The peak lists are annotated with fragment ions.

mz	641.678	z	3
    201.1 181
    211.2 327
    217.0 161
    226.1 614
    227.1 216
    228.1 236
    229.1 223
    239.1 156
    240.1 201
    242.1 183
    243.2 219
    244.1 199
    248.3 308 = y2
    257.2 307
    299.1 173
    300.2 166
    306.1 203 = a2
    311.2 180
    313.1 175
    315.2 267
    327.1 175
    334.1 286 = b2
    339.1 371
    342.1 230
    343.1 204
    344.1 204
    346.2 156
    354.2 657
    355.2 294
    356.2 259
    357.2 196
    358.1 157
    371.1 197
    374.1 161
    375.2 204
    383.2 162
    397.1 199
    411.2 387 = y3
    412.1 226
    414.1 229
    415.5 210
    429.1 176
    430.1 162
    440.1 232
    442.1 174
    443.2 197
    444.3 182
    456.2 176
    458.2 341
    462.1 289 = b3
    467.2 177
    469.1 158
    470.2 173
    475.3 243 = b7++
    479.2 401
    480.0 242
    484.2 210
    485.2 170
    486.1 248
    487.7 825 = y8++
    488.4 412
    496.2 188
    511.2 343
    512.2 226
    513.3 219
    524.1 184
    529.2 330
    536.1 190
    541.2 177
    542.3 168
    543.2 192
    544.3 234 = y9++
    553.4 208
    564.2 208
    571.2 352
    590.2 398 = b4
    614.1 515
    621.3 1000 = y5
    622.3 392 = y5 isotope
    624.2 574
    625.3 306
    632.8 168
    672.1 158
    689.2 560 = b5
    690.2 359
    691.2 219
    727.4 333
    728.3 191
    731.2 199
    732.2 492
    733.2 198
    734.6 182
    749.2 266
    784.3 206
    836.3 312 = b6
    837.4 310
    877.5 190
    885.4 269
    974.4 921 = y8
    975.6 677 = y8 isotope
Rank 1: FWQQVFLPQQPIYTK, very high, 99%
Formula: C95H135N21O22 | Monoisotopic mass: 1922.0091 Da | Share of listed intensity explained: 25% | Backbone bonds with an ion: 9 of 14 | Protein's organism: Bacillus subtilis

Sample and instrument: This one is from Bacillus subtilis subsp. subtilis NCIB 3610 = ATCC 6051 = DSM 10. Sample details: strain: NCIB 3610; material: pellicle biofilm cells; time: 28 h. Enzyme used for proteolysis: trypsin. The data were collected using HCD fragmentation. Fragment m/z values are accurate only to about 0.5.